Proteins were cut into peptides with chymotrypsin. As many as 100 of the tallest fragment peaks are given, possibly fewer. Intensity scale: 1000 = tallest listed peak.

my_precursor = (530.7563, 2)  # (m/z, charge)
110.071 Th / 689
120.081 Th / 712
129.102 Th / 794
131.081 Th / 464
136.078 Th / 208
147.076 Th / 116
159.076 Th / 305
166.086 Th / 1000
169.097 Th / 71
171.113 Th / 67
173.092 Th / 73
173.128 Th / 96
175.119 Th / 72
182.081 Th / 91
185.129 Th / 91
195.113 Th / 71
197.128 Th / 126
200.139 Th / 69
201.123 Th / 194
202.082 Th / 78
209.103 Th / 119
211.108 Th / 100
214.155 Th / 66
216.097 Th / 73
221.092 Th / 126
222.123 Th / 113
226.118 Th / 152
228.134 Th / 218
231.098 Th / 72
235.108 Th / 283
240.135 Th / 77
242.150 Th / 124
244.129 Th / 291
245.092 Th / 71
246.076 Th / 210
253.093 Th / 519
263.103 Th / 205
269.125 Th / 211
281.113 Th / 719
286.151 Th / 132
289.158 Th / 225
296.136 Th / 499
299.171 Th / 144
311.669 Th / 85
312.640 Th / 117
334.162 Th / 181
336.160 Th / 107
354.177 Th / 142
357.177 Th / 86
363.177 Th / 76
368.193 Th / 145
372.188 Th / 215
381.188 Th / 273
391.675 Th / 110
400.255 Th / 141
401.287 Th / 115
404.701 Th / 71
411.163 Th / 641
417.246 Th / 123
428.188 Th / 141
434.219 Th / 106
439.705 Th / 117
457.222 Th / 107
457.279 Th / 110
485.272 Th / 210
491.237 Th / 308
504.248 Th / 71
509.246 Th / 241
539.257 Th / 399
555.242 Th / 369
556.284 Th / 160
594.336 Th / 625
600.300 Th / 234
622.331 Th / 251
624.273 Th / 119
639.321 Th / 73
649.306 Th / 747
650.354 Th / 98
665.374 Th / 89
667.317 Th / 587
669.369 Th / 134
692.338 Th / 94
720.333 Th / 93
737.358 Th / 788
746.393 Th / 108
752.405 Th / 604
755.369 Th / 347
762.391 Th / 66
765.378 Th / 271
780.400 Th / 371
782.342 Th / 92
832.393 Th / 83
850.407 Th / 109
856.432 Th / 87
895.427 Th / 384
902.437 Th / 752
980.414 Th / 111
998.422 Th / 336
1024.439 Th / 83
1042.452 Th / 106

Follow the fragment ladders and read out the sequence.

A precursor at m/z 530.7563 with charge 2+ means a neutral mass of 1059.498 Da.

Starting from water plus a proton (19.018), the y series reads from the C-terminus:
y1 166.086: +147.068 = F
y2 281.113: +115.027 = D
y 650.354: +369.241 = an unread stretch
y 765.378: +115.024 = D
y 902.437: +137.059 = H
Mass difference, last y ion to MH+: 158.07 = perhaps A + S, or G + T (order unknown)

The b series goes from the N-terminus, and its starting value is a proton (1.007):
b2 159.076: +158.069 = perhaps A + S, or G + T (order unknown)
b3 296.136: +137.060 = H
b4 411.163: +115.027 = D
b5 539.257: +128.094 = K
b6 667.317: +128.060 = Q
b7 780.400: +113.083 = L/I
b8 895.427: +115.027 = D
Beyond the last b ion, up to the whole peptide (MH+, less water): 147.07 = F

What the steps support is [158.069]HDKQLDF; they leave the rest open. L = Leu or Ile.

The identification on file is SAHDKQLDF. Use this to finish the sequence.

The gap of 158.069 is SA, calculated 158.069.
Whole peptide: calculated 1059.499 Da, measured 1059.498.

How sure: 0.99
Annotation: 110.071 (H immonium), 120.081 (F immonium), 131.081 (a2), 159.076 (b2), 166.086 (y1), 209.103 (int AH), 214.155 (int QL-28), 242.150 (int QL), 244.129 (int DK), 253.093 (int HD), 263.103 (y2-18), 281.113 (y2), 296.136 (b3), 334.162 (b6^2+), 357.177 (int QLD), 372.188 (int DKQ), 381.188 (int HDK), 411.163 (b4), 439.705 (b8-17^2+), 485.272 (int DKQL), 504.248 (y4-18), 509.246 (int HDKQ), 539.257 (b5), 639.321 (a6), 649.306 (b6-18), 650.354 (y5), 667.317 (b6), 752.405 (a7), 762.391 (b7-18), 765.378 (y6), 780.400 (b7), 895.427 (b8), 902.437 (y7)